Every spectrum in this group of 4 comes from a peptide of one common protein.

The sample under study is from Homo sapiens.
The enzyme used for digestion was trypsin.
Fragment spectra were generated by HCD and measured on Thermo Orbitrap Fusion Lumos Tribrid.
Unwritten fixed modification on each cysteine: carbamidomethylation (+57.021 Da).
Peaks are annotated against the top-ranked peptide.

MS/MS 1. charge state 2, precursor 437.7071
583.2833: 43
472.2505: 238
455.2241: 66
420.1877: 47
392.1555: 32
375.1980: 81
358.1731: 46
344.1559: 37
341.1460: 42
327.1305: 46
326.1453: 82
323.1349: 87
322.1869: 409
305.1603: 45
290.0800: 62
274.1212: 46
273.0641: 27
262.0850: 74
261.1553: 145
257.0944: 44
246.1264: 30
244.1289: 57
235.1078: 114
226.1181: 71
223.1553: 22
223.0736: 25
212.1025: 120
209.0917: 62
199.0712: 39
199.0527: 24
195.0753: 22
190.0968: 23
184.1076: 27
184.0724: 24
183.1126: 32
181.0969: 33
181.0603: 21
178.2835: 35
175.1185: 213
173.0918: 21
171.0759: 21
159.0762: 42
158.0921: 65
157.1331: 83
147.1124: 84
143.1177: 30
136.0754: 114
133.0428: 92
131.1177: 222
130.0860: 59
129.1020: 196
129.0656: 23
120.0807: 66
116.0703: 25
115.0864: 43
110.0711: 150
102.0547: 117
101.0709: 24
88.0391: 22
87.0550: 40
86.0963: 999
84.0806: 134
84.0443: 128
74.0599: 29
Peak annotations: 147.1124 y1; 261.1553 y2; 375.1980 y3; 472.2505 y4; 274.1212 b2; 129.1020 y1-H2O; 130.0860 y1-NH3; 244.1289 y2-NH3; 358.1731 y3-NH3; 455.2241 y4-NH3; 583.2833 y5-H2O; 246.1264 a2; 323.1349 int. EPN-H2O; 326.1453 int. PNN; 341.1460 int. EPN; 84.0443 imm. E-H2O; 84.0806 imm. K-NH3; 86.0963 imm. L/I; 87.0550 imm. N; 102.0547 imm. E; 133.0428 imm. C(cam)
Putative peptide: LCEPNNK
Chance of being right: 0.99
Alternative assignments: none in contention

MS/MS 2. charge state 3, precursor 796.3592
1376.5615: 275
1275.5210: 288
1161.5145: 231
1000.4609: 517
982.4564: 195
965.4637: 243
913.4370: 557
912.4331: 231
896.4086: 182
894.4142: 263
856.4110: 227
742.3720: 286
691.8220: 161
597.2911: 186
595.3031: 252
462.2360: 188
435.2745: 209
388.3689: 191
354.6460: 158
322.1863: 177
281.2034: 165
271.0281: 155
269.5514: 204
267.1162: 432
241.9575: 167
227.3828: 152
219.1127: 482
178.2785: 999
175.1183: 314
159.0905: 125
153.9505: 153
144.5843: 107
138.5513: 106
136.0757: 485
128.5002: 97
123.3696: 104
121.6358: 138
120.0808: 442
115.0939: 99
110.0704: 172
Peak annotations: 175.1183 y1; 322.1863 y2; 435.2745 y3; 595.3031 y4; 742.3720 y5; 856.4110 y6; 913.4370 y7; 1000.4609 y8; 1275.5210 y10; 1376.5615 y11; 912.4331 b8; 896.4086 y7-NH3; 982.4564 y8-H2O; 894.4142 b8-H2O; 110.0704 imm. H; 120.0808 imm. F
Putative peptide: QQHLFGSNVTDCSGNFCLFR
Chance of being right: 0.99
Alternative assignments: none in contention

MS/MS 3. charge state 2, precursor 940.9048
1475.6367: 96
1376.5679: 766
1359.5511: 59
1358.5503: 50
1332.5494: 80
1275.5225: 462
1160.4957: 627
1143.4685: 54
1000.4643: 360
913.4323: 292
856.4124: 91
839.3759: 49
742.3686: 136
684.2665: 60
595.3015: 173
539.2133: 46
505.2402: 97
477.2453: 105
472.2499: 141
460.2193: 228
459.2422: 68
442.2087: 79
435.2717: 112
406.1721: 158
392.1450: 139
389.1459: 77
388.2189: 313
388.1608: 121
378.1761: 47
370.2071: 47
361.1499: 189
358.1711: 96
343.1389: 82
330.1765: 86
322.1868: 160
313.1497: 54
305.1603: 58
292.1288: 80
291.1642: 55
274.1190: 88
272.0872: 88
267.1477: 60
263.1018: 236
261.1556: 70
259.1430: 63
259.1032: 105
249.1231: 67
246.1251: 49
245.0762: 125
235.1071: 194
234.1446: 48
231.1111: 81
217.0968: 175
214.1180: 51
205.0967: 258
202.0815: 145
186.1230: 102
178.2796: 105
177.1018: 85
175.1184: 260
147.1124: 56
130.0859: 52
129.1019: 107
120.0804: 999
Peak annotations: 175.1184 y1; 322.1868 y2; 435.2717 y3; 595.3015 y4; 742.3686 y5; 856.4124 y6; 913.4323 y7; 1000.4643 y8; 1160.4957 y9; 1275.5225 y10; 1376.5679 y11; 1475.6367 y12; 205.0967 b2; 292.1288 b3; 406.1721 b4; 505.2402 b5; 305.1603 y2-NH3; 1143.4685 y9-NH3; 1358.5503 y11-H2O; 1359.5511 y11-NH3; 274.1190 b3-H2O; 388.1608 b4-H2O; 389.1459 b4-NH3; 177.1018 a2; 378.1761 a4; 477.2453 a5; 186.1230 int. NV-CO; 202.0815 int. SN; 214.1180 int. NV; 259.1032 int. GSN; 358.1711 int. GSNV; 120.0804 imm. F
Putative peptide: FGSNVTDCSGNFCLFR
Chance of being right: 0.99
Alternative assignments: none in contention

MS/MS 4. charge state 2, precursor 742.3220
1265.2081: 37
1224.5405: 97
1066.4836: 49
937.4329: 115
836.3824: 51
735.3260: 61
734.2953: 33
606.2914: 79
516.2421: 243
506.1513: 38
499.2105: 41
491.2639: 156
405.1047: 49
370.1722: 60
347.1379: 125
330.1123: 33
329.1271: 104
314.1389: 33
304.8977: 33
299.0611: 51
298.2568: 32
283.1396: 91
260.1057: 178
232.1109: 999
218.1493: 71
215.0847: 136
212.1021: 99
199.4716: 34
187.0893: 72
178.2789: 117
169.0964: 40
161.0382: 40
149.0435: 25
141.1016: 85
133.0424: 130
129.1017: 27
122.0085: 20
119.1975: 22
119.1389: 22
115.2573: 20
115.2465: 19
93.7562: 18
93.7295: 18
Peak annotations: 218.1493 y2; 491.2639 y4; 606.2914 y5; 735.3260 y6; 836.3824 y7; 937.4329 y8; 1224.5405 y11; 260.1057 b2; 347.1379 b3; 129.1017 y1-H2O; 329.1271 b3-H2O; 133.0424 a1; 232.1109 a2; 405.1047 int. EDC; 506.1513 int. TEDC
Putative peptide: CVSAETTEDCIAK
Chance of being right: 0.99
Alternative assignments: none in contention

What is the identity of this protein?
Serotransferrin (TF, P02787).

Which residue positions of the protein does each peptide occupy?
CVSAETTEDCIAK (387-399), LCEPNNK (524-530), QQHLFGSNVTDCSGNFCLFR (623-642), FGSNVTDCSGNFCLFR (627-642).

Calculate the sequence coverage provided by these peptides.
The sequence coverage is 40 of 698 residues, equal to 6%.